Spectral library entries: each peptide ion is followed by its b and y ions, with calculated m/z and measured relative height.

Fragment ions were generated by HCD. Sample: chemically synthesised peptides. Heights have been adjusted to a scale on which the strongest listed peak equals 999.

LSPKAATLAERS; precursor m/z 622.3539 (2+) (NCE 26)
mz: 201.12; i: 30; ion: b2+
mz: 462.23; i: 30; ion: y4+
mz: 473.77; i: 20; ion: y9++
mz: 497.31; i: 40; ion: b5+
mz: 522.30; i: 999; ion: y10++
mz: 565.81; i: 170; ion: y11++
mz: 568.35; i: 20; ion: b6+
mz: 569.83; i: 40; ion: b11++
mz: 575.31; i: 20; ion: y5+
mz: 676.36; i: 50; ion: y6+
mz: 747.40; i: 90; ion: y7+
mz: 818.44; i: 170; ion: y8+
mz: 946.53; i: 30; ion: y9+
mz: 1043.58; i: 40; ion: y10+

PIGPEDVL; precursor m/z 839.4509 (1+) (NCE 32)
mz: 211.14; i: 158; ion: b2+
mz: 268.17; i: 242; ion: b3+
mz: 494.26; i: 568; ion: b5+
mz: 572.29; i: 526; ion: y5+
mz: 609.29; i: 999; ion: b6+
mz: 629.31; i: 442; ion: y6+
mz: 708.36; i: 294; ion: b7+

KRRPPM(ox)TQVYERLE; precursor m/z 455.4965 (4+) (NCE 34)
mz: 148.06; i: 130; ion: y1+
mz: 261.14; i: 30; ion: y2+
mz: 295.17; i: 10; ion: b7+++
mz: 337.86; i: 30; ion: b8+++
mz: 355.18; i: 50; ion: y5++
mz: 391.73; i: 50; ion: b6++
mz: 417.25; i: 180; ion: y3+
mz: 441.30; i: 20; ion: b3+
mz: 442.25; i: 160; ion: b7++
mz: 506.28; i: 999; ion: b8++
mz: 520.28; i: 40; ion: b12+++
mz: 546.29; i: 709; ion: y4+
mz: 555.81; i: 340; ion: b9++
mz: 637.35; i: 20; ion: b10++
mz: 709.35; i: 569; ion: y5+
mz: 808.42; i: 40; ion: y6+

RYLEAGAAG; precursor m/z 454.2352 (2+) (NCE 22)
mz: 147.08; i: 270; ion: y2+
mz: 218.11; i: 20; ion: y3+
mz: 275.14; i: 10; ion: y4+
mz: 345.68; i: 70; ion: b6++
mz: 346.17; i: 30; ion: y5+
mz: 381.20; i: 390; ion: b7++
mz: 416.72; i: 220; ion: b8++
mz: 433.26; i: 10; ion: b3+
mz: 562.30; i: 30; ion: b4+
mz: 633.34; i: 50; ion: b5+
mz: 690.36; i: 200; ion: b6+
mz: 761.39; i: 999; ion: b7+
mz: 832.43; i: 10; ion: b8+

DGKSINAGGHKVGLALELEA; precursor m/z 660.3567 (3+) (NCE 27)
mz: 219.10; i: 129; ion: y2+
mz: 301.15; i: 32; ion: b3+
mz: 332.18; i: 107; ion: y3+
mz: 372.19; i: 32; ion: b8++
mz: 388.18; i: 21; ion: b4+
mz: 461.22; i: 11; ion: y4+
mz: 469.23; i: 21; ion: b10++
mz: 501.27; i: 64; ion: b5+
mz: 533.28; i: 32; ion: b11++
mz: 574.31; i: 32; ion: y5+
mz: 582.81; i: 43; ion: b12++
mz: 611.32; i: 21; ion: b13++
mz: 615.31; i: 97; ion: b6+
mz: 645.35; i: 21; ion: y6+
mz: 667.86; i: 75; ion: b14++
mz: 686.35; i: 43; ion: b7+
mz: 703.38; i: 161; ion: b15++
mz: 759.92; i: 258; ion: b16++
mz: 796.44; i: 32; ion: y16++
mz: 815.45; i: 75; ion: y8+
mz: 824.44; i: 999; ion: b17++
mz: 839.96; i: 32; ion: y17++
mz: 880.99; i: 462; ion: b18++
mz: 937.45; i: 21; ion: b10+
mz: 945.51; i: 32; ion: b19++

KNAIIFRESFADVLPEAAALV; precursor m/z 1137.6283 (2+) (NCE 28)
mz: 231.17; i: 22; ion: y2+
mz: 670.38; i: 500; ion: y7+
mz: 746.40; i: 65; ion: b13++
mz: 783.46; i: 109; ion: y8+
mz: 802.94; i: 239; ion: b14++
mz: 851.47; i: 43; ion: b15++
mz: 915.99; i: 130; ion: b16++
mz: 951.51; i: 282; ion: b17++
mz: 987.03; i: 521; ion: b18++
mz: 1022.55; i: 999; ion: b19++
mz: 1079.09; i: 717; ion: b20++
mz: 1392.73; i: 22; ion: b12+
mz: 1491.80; i: 43; ion: b13+
mz: 1604.88; i: 65; ion: b14+

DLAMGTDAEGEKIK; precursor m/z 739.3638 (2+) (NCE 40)
mz: 147.11; i: 125; ion: y1+
mz: 229.12; i: 999; ion: b2+
mz: 260.20; i: 94; ion: y2+
mz: 300.16; i: 375; ion: b3+
mz: 388.29; i: 140; ion: y3+
mz: 517.33; i: 31; ion: y4+
mz: 524.27; i: 16; ion: y10++
mz: 574.36; i: 172; ion: y5+
mz: 703.40; i: 62; ion: y6+
mz: 774.44; i: 125; ion: y7+
mz: 889.46; i: 62; ion: y8+
mz: 990.51; i: 47; ion: y9+
mz: 1047.53; i: 156; ion: y10+
mz: 1178.57; i: 62; ion: y11+
mz: 1249.61; i: 31; ion: y12+

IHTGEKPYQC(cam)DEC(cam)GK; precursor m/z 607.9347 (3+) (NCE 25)
mz: 251.15; i: 416; ion: b2+
mz: 352.20; i: 55; ion: b3+
mz: 364.16; i: 28; ion: y3+
mz: 493.21; i: 28; ion: y4+
mz: 578.72; i: 55; ion: y9++
mz: 735.80; i: 166; ion: y12++
mz: 768.27; i: 28; ion: y6+
mz: 786.33; i: 999; ion: y13++
mz: 1156.44; i: 55; ion: y9+

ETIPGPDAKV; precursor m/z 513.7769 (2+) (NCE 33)
mz: 118.09; i: 30; ion: y1+
mz: 231.10; i: 240; ion: b2+
mz: 246.18; i: 50; ion: y2+
mz: 265.15; i: 20; ion: y5++
mz: 317.22; i: 80; ion: y3+
mz: 342.19; i: 420; ion: y7++
mz: 398.73; i: 20; ion: y8++
mz: 529.30; i: 130; ion: y5+
mz: 586.32; i: 170; ion: y6+
mz: 683.37; i: 999; ion: y7+
mz: 796.46; i: 40; ion: y8+

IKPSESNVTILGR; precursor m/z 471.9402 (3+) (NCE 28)
mz: 175.12; i: 50; ion: y1+
mz: 229.66; i: 40; ion: y4++
mz: 232.14; i: 170; ion: y2+
mz: 242.19; i: 140; ion: b2+
mz: 280.18; i: 40; ion: y5++
mz: 345.22; i: 539; ion: y3+
mz: 378.70; i: 50; ion: b7++
mz: 428.23; i: 30; ion: b8++
mz: 458.31; i: 589; ion: y4+
mz: 478.76; i: 20; ion: b9++
mz: 555.31; i: 10; ion: b5+
mz: 559.36; i: 999; ion: y5+
mz: 586.82; i: 180; ion: y11++
mz: 642.35; i: 30; ion: b6+
mz: 650.86; i: 30; ion: y12++
mz: 658.42; i: 90; ion: y6+
mz: 756.39; i: 290; ion: b7+
mz: 772.47; i: 20; ion: y7+
mz: 855.46; i: 80; ion: b8+
mz: 859.50; i: 20; ion: y8+
mz: 956.50; i: 40; ion: b9+
mz: 988.54; i: 20; ion: y9+
mz: 1069.59; i: 10; ion: b10+
mz: 1075.57; i: 20; ion: y10+

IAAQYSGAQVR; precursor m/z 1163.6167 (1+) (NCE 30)
mz: 175.12; i: 999; ion: y1+
mz: 274.19; i: 180; ion: y2+
mz: 384.22; i: 200; ion: b4+
mz: 402.25; i: 90; ion: y3+
mz: 530.30; i: 190; ion: y5+
mz: 547.29; i: 140; ion: b5+
mz: 617.34; i: 110; ion: y6+
mz: 634.32; i: 110; ion: b6+
mz: 691.34; i: 110; ion: b7+
mz: 762.38; i: 300; ion: b8+
mz: 780.40; i: 190; ion: y7+
mz: 890.44; i: 280; ion: b9+
mz: 989.51; i: 170; ion: b10+